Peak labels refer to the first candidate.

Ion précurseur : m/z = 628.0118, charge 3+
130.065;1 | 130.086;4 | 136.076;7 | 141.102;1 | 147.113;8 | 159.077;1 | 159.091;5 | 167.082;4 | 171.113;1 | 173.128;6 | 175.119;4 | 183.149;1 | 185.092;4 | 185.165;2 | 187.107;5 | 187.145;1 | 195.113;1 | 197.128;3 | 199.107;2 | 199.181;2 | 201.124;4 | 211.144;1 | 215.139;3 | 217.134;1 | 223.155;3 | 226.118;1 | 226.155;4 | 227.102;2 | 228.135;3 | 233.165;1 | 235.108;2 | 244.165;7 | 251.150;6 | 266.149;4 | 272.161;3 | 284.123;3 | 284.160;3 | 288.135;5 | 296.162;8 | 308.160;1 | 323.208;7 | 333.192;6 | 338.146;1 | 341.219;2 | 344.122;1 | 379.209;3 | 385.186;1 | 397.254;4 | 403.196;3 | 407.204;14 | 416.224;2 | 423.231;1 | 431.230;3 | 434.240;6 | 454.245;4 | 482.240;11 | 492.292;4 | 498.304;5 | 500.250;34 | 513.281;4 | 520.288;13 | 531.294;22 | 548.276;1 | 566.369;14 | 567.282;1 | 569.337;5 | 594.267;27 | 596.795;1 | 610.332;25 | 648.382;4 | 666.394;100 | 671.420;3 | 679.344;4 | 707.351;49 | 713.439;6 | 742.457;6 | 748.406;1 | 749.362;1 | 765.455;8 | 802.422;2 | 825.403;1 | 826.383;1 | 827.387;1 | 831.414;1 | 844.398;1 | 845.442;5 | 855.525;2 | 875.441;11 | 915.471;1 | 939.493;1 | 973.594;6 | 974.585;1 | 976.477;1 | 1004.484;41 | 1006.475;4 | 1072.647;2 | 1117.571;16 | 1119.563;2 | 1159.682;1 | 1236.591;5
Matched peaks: 147.11 [y1 +K]; 397.25 [y3 +HI]; 498.30 [y4 +T]; 569.34 [y5 +A]; 666.39 [y6 +P]; 765.46 [y7 +V]; 344.12 [b2 +(+27.99)-EW]; 594.27 [b4 +LH]; 707.35 [b5 +L]; 875.44 [b7 +PA]; 1004.48 [b8 +E]; 1117.57 [b9 +I]; 130.09 [y1-NH3]; 648.38 [y6-H2O]; 183.15 [int. LP-CO]; 197.13 [int. VP]; 211.14 [int. LP]; 223.16 [int. LH-CO]; 251.15 [int. LH]; 407.20 [int. PATH]; 520.29 [int. PATHI]; 159.09 [imm W]
Putative peptide: (+27.99)-EWLHLPAEIVPATHIK (90%)
Modified residues: formylation on the N-terminus; Chemical formula: C89H136N22O23; Theoretical neutral mass: 1881.0149 Da; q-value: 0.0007; Species: Sordaria macrospora; Precursor neutral mass: 1881.014 Da; Order not fixed by the main ion series: E1-W2, L3-H4, P6-A7, H14-I15

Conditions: The sample comes from Sordaria macrospora. Sample details: material: mycelium; medium: biomalt maize medium (BMM), liquid; time: 3 days growth; extract: anti-TagRFP-T pulldown, in-gel tryptic digest. enzyme=trypsin. Recorded on Q Exactive HF. Multiply charged fragments may be listed at their singly charged m/z, since the data were charge-deconvoluted.